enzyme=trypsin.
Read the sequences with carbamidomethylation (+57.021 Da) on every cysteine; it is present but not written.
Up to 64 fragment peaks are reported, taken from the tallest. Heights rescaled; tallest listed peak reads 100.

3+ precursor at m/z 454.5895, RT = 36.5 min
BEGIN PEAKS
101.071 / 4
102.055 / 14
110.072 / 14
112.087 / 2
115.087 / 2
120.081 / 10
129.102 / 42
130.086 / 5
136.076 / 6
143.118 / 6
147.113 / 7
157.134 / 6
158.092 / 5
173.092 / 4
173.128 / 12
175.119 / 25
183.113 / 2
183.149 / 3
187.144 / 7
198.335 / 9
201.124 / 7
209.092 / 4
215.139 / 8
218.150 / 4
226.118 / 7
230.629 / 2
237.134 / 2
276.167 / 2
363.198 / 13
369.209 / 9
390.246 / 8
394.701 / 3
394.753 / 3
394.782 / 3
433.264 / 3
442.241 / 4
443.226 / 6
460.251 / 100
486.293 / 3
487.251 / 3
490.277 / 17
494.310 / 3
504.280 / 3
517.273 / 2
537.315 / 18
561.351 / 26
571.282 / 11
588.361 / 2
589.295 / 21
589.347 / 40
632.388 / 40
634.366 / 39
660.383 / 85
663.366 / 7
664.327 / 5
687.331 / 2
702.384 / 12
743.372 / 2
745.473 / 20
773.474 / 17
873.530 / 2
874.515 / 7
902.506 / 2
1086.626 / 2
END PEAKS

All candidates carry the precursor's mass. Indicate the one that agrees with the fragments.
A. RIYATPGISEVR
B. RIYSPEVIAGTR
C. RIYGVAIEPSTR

Answer: C (RIYGVAIEPSTR).

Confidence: very strong
Peaks accounted for: 102.055 (imm(E)), 112.087 (imm(R-NH3)), 136.076 (imm(Y)), 158.092 (y1-NH3), 175.119 (y1), 230.629 (y4²⁺), 276.167 (y2), 363.198 (y3), 442.241 (y4-H2O), 443.226 (y4-NH3), 460.251 (y4), 490.277 (b4), 561.351 (a5), 571.282 (y5-H2O), 589.295 (y5), 589.347 (b5), 632.388 (a6), 660.383 (b6), 702.384 (y6), 745.473 (a7), 773.474 (b7), 874.515 (a8), 902.506 (b8)